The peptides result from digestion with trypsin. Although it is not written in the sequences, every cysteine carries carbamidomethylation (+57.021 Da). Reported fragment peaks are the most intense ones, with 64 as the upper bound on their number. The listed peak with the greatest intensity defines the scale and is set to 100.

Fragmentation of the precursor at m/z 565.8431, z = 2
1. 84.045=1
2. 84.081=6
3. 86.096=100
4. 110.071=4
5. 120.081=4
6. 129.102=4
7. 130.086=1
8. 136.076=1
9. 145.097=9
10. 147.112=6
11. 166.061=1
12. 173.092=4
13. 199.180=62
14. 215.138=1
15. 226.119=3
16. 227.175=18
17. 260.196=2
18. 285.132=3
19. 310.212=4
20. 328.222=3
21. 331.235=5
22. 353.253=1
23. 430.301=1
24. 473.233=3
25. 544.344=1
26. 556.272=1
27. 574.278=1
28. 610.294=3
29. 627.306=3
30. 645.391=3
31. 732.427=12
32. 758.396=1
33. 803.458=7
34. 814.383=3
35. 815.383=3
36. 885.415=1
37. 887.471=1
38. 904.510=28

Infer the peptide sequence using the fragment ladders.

For the precursor at m/z 565.8431 in charge state 2+, the neutral mass is 1129.672 Da.

y series, read from the C-terminus, starting from water plus a proton (19.018):
y1 147.112: +128.094 = K
y2 260.196: +113.084 = L/I
y3 331.235: +71.039 = A
y4 430.301: +99.066 = V
y5 544.344: +114.043 = N
y6 645.391: +101.047 = T
y7 732.427: +87.036 = S
y8 803.458: +71.031 = A
y9 904.510: +101.052 = T
Subtract the last y ion from the whole peptide (MH+): 226.17 = maybe L/I + L/I

Starting from a proton (1.007), the b series reads from the N-terminus:
b2 227.175: +226.168 = maybe L/I + L/I
b3 328.222: +101.047 = T

That gives <gap 226.168>TASTNVALK; these steps do not settle the rest. L stands for leucine or isoleucine, which have the same mass.

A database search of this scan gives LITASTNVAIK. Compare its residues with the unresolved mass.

226.168 Da is LI, whose residues add up to 226.168.
Peptide mass: 1129.671 Da (calculated).

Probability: 99%
Marked peaks:
immonium L/I	86.10
a2	199.18
y9	904.51
b2	227.18
y7	732.43
internal TA-CO	145.10
y8	803.46
y1	147.11
immonium K-NH3	84.08
y3	331.24
y1-H2O	129.10
internal TA	173.09
b3-H2O	310.21
y6	645.39
b3	328.22
y2	260.20
internal IT	215.14
y1-NH3	130.09
y4	430.30
y5	544.34